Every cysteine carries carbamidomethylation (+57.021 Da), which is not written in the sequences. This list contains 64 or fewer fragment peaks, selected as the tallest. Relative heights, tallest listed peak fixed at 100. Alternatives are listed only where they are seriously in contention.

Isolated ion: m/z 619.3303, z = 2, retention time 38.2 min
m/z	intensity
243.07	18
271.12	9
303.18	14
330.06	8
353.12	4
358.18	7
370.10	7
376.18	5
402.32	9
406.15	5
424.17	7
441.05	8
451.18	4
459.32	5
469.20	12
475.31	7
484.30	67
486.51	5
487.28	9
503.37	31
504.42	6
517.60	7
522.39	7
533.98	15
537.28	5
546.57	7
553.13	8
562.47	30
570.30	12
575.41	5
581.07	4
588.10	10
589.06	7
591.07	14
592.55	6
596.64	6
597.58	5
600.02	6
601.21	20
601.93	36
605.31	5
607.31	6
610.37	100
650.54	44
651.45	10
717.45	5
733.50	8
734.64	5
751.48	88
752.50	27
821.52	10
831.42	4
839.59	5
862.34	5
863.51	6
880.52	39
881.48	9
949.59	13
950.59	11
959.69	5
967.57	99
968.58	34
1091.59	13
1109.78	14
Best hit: GGGVSETFTVRK
Match probability: 99%
Mods: none
Molecular formula: C53H88N16O18
Calculated monoisotopic mass: 1236.6463 Da
Intensity explained: 71%
Cleavages seen: 11 of 11
Organism: Staphylococcus aureus
Order not shown by the fragments: none
Peak identities:
- 271.12: b4
- 303.18: y2
- 358.18: b5
- 402.32: y3
- 469.20: b6-H2O
- 484.30: y8++
- 487.28: b6
- 503.37: y4
- 504.42: y4 isotope
- 533.98: y9++
- 562.47: y10++
- 570.30: b7-H2O
- 591.07: y11++
- 610.37: parent-H2O++
- 650.54: y5
- 651.45: y5 isotope
- 717.45: b8-H2O
- 733.50: y6-H2O
- 751.48: y6
- 752.50: y6 isotope
- 863.51: y7-NH3
- 880.52: y7
- 881.48: y7 isotope
- 949.59: y8-H2O
- 967.57: y8
- 968.58: y8 isotope
- 1091.59: b11

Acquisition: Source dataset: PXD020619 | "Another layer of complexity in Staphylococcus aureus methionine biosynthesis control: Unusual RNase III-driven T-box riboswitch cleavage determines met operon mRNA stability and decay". This one is from Staphylococcus aureus subsp. aureus str. Newman. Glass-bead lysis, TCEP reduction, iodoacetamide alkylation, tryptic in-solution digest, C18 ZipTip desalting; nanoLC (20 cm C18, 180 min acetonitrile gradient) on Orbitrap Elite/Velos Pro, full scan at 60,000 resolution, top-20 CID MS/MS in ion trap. enzyme=trypsin. Fragmentation = CID. Expect fragment mass errors of up to 0.5 m/z.